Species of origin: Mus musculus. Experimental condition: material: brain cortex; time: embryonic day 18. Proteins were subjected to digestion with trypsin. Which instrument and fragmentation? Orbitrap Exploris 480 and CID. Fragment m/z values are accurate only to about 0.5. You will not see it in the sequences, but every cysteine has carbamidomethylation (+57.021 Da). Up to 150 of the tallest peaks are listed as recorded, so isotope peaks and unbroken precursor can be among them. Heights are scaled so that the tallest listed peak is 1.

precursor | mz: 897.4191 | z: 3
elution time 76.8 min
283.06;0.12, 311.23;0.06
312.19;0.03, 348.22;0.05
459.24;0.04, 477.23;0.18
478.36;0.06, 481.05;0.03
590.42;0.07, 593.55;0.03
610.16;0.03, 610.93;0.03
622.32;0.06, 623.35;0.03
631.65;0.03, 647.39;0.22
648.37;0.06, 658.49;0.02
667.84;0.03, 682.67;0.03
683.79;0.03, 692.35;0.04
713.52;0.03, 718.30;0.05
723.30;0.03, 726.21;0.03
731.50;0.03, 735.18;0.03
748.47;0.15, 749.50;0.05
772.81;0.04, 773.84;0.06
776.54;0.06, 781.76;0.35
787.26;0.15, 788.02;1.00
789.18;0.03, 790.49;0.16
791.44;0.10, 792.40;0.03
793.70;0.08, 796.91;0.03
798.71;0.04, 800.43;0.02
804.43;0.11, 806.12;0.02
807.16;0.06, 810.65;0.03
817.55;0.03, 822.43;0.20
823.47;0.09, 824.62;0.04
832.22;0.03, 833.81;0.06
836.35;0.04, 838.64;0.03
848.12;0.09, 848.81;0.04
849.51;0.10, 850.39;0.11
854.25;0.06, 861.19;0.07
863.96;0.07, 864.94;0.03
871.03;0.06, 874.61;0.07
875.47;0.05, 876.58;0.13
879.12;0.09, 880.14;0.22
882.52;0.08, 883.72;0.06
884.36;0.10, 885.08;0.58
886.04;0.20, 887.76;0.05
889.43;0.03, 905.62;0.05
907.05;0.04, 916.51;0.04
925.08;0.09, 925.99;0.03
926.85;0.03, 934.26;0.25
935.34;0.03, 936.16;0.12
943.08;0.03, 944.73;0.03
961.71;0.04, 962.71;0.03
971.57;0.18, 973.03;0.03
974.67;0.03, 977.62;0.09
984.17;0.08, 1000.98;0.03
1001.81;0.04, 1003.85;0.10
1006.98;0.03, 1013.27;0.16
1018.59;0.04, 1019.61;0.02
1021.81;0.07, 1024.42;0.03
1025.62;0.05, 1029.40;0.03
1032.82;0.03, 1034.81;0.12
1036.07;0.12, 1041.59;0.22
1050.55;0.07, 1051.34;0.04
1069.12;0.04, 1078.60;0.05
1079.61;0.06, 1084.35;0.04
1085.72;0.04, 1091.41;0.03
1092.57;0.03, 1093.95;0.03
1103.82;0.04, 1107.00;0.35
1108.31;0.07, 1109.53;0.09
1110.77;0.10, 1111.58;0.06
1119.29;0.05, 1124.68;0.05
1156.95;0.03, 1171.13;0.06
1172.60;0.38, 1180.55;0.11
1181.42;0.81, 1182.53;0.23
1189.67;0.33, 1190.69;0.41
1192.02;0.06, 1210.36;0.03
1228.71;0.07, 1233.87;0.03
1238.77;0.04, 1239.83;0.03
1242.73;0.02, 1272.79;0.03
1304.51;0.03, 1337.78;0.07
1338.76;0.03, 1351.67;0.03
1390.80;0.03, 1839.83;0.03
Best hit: YFPDVTVTWEVDGTTQ[Deamidated]TTGIENSK via the M+1 peak
How sure: 0.90
Elemental formula: C119H177N27O44
Calculated monoisotopic mass: 2688.2443 Da
Bonds covered: 15 of 23
Observed mass: 2689.235 Da (M+1 peak)
What each peak is:
283.06: a2
311.23: b2
348.22: y3
477.23: y4
478.36: y4+i
590.42: y5
622.32: b5
623.35: b5+i
647.39: y6
648.37: y6+i
723.30: b6
748.47: y7
749.50: y7+i
804.43: b7-H2O
822.43: b7
823.47: b7+i
849.51: y8
884.36: y16²⁺
934.26: y17²⁺
971.57: b17²⁺
984.17: y18²⁺
1013.27: b18-H2O²⁺
1034.81: y19²⁺
1041.59: b19-H2O²⁺
1079.61: y10
1107.00: b20²⁺
1109.53: b9
1180.55: y11
1189.67: y22²⁺
1337.78: b11
1338.76: b11+i